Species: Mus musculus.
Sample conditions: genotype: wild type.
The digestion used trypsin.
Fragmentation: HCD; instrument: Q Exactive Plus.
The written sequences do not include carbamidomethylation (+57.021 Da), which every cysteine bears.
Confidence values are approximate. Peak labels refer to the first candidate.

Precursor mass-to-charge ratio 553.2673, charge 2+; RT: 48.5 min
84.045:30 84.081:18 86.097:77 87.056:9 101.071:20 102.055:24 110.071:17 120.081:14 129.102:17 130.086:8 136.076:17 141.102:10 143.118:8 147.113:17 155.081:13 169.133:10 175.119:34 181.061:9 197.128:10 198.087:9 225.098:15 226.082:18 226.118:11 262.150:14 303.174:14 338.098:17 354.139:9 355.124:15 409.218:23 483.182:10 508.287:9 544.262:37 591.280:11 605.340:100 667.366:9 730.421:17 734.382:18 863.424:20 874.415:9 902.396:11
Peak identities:
ion	m/z
y1 +R	175.119
y2 +S	262.150
y3 +F	409.218
y4 +V	508.287
y5 +P	605.340
y5^2	303.174
y6 +E	734.382
y7 +E	863.424
b2-H2O	225.098
b2-NH3	226.082
b3-H2O	354.139
b3-NH3	355.124
b4-H2O	483.182
a1	101.071
parent-H2O^2	544.262
internal PV-CO	169.133
internal PV	197.128
Imm-E-H2O	84.045
Imm-N	87.056
Imm-E	102.055
Imm-F	120.081
Peptide: QNEEPVFSR - high, 99%
Modified residues: none
Chemical formula: C47H72N14O17
Calculated monoisotopic mass: 1104.5200 Da
Precursor mass error: +0.1 ppm
Matched intensity: 60%
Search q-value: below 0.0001
Protein: Inactive dipeptidyl peptidase 10 (Dpp10, Q6NXK7)
Residues the ladder does not order: Q1-N2